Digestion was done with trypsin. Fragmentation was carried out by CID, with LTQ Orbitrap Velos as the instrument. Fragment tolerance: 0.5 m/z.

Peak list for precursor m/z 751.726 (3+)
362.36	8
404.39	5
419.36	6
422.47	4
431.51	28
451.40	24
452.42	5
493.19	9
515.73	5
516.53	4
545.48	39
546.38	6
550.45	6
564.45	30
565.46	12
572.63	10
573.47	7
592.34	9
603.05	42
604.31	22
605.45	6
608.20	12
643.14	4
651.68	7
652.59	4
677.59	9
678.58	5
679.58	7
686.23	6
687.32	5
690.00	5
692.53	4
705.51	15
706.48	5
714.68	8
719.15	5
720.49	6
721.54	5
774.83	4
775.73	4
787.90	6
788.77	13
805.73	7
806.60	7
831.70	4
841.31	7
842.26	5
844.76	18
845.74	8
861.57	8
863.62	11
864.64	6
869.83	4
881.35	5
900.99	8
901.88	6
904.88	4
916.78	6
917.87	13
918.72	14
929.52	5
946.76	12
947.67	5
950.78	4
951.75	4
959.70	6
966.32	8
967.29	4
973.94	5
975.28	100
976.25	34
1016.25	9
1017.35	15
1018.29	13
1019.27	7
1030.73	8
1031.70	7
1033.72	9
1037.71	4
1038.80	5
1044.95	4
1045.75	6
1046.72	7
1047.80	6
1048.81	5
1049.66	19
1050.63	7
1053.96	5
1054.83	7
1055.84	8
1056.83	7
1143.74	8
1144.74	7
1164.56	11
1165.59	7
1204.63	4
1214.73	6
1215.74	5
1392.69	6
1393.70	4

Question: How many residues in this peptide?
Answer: Residue count: 18.

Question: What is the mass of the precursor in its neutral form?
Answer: 2252.156 Da, from (m/z − 1.00728) × 3.

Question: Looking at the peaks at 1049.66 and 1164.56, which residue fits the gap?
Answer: The gap amounts to 114.90; the matching residue is aspartate (D) at residue mass 115.03.

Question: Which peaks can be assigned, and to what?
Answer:
493.19,y4
592.34,y5 +V
705.51,y6 +L
861.57,y7 +R
431.51,y7 2+
545.48,y9 2+ +LD
1204.63,y10 +D
603.05,y10 2+
917.87,y16 2+
946.76,y17 2+ +G
362.36,b1 +[iTRAQ8plex]-G
419.36,b2 +G
720.49,b5 +PGF
1049.66,b8 +TLD
1164.56,b9 +D
1392.69,b11 +LD
706.48,y6 isotope
1050.63,b8 isotope
1165.59,b9 isotope
1393.70,b11 isotope

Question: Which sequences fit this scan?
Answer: [iTRAQ8plex]-GGPGFTLDDLDRLVAC[Carbamidomethyl]SR
Confidence: secure, 99%
Next best: none close

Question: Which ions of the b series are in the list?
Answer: b1, b2, b5, b8, b9 and b11.

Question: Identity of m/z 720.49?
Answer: The annotation at m/z 720.49 is b5, which stands for the first 5 residues (GGPGF), charge 1+.

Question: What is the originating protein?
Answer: Breast cancer anti-estrogen resistance protein 1 (Bcar1, Q63767, Rattus norvegicus), residues 665 to 682.

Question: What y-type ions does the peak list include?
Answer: y4, y5, y6, y7, y9, y10, y16 and y17.